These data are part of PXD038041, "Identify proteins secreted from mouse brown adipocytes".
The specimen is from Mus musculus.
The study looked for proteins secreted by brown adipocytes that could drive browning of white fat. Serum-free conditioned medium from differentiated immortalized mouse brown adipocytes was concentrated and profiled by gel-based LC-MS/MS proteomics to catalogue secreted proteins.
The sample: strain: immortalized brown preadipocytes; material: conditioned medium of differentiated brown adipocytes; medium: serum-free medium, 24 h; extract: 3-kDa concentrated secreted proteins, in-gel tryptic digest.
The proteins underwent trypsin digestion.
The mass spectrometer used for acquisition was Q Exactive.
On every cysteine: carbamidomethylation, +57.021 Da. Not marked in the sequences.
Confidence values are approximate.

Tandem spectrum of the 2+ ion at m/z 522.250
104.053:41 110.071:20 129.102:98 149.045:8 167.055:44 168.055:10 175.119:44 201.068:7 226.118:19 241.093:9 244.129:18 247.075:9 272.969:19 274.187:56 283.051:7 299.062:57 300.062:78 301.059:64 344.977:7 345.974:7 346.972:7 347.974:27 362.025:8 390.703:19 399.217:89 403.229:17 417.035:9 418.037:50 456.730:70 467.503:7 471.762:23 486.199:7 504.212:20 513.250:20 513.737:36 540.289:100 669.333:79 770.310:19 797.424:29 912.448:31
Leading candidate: MDKEHEVR [very high]
PTMs: none; Calculated monoisotopic mass: 1042.4866 Da; Intensity explained: 56%; Backbone bonds with an ion: 7 of 7; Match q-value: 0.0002; Neutral mass: 1042.485 Da
Assigned peaks: 175.12 is y1, 274.19 is y2, 403.23 is y3, 540.29 is y4, 669.33 is y5, 797.42 is y6, 399.22 is y6++, 912.45 is y7, 456.73 is y7++, 247.08 is b2, 504.21 is b4, 770.31 is b6, 390.70 is y6-NH3++, 486.20 is b4-H2O, 513.25 is precursor-H2O++, 513.74 is precursor-NH3++, 244.13 is int(DK), 104.05 is immonium M, 110.07 is immonium H